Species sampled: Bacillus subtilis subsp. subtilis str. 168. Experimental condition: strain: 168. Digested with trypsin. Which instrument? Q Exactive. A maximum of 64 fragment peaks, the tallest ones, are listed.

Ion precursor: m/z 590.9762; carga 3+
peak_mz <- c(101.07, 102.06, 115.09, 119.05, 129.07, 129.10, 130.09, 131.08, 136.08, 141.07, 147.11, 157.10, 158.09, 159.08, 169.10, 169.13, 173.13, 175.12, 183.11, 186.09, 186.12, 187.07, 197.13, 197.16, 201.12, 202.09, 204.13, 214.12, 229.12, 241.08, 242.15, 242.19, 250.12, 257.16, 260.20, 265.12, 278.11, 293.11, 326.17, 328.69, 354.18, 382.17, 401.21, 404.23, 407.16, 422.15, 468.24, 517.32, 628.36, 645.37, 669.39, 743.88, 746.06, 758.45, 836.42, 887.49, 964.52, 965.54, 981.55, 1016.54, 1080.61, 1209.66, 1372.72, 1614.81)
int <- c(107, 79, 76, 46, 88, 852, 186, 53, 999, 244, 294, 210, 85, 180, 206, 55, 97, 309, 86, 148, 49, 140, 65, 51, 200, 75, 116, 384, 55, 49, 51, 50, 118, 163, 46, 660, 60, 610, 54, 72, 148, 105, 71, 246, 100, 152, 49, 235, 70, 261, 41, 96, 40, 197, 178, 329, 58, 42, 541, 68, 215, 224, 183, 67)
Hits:
1) VGGANYQ[Deamidated]VPVEVRPER 90%
2) VGGAN[Deamidated]YQVPVEVRPER 5%
Error: +0.4 ppm
Intensity explained: 63%
Cleavages seen: 11 of 15
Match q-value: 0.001
Protein match: Small ribosomal subunit protein uS7 (rpsG, P21469)
Position in protein: 80-95
Taxon: Bacillus subtilis
Assigned peaks (top candidate): 175.12 = y1; 401.21 = y3; 328.69 = y5++; 981.55 = y8; 1080.61 = y9; 1209.66 = y10; 1372.72 = y11; 743.88 = y12++; 1614.81 = y14; 836.42 = y15++; 157.10 = b2; 214.12 = b3; 158.09 = y1-NH3; 964.52 = y8-NH3; 382.17 = b5-NH3; 129.10 = a2; 186.12 = a3; 101.07 = GA-CO internal; 129.07 = GA internal; 169.13 = VP-CO internal; 186.09 = AN internal; 197.13 = VP internal; 201.12 = Q[Deamidated]V-CO internal; 229.12 = Q[Deamidated]V internal; 250.12 = NY-CO internal; 265.12 = YQ[Deamidated]-CO internal; 278.11 = NY internal; 293.11 = YQ[Deamidated] internal; 326.17 = Q[Deamidated]VP internal; 407.16 = NYQ[Deamidated] internal; 102.06 = immonium E; 136.08 = immonium Y